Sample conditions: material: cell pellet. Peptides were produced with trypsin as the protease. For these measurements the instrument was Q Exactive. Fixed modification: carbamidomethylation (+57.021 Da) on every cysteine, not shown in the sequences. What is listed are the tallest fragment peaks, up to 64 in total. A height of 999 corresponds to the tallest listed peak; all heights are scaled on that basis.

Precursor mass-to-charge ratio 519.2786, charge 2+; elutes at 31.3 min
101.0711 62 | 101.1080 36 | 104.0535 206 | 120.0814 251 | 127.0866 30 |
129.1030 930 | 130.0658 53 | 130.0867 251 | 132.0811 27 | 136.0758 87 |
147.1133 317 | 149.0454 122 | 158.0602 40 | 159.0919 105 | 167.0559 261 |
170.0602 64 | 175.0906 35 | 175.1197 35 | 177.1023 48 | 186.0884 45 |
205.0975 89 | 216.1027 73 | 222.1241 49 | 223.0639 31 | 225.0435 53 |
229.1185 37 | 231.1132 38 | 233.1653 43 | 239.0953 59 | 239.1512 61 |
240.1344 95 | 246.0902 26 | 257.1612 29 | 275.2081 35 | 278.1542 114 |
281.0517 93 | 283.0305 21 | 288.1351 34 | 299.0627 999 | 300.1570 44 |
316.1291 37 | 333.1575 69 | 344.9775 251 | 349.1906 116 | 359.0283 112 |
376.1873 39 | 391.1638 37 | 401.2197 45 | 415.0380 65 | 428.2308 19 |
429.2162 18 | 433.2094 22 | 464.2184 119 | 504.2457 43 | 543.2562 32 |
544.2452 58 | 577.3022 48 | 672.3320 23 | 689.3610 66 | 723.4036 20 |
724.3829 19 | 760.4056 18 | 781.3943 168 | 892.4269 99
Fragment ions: y1 147.1133 | y2 278.1542 | y3 349.1906 | y4 464.2184 | y5 577.3022 | y7 781.3943 | b2 257.1612 | b6 689.3610 | b7 760.4056 | y1-H2O 129.1030 | y1-NH3 130.0867 | y8-NH3 892.4269 | b2-H2O 239.1512 | b2-NH3 240.1344 | b4-H2O(2+) 222.1241 | b6-NH3 672.3320 | a1 101.1080 | internal-IDA 300.1570 | internal-QGF 333.1575 | internal-FID 376.1873 | internal-GFID 433.2094 | Imm-Q 101.0711 | Imm-M 104.0535 | Imm-F 120.0814
Hits: {"KQGFIDAMK": "very high"}
PTMs: none
Formula: C46H76N12O13S
Monoisotopic mass: 1036.5376 Da
Explained intensity: 49%
Cleavages seen: 6 of 8
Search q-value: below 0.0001
Neutral mass: 1036.543 Da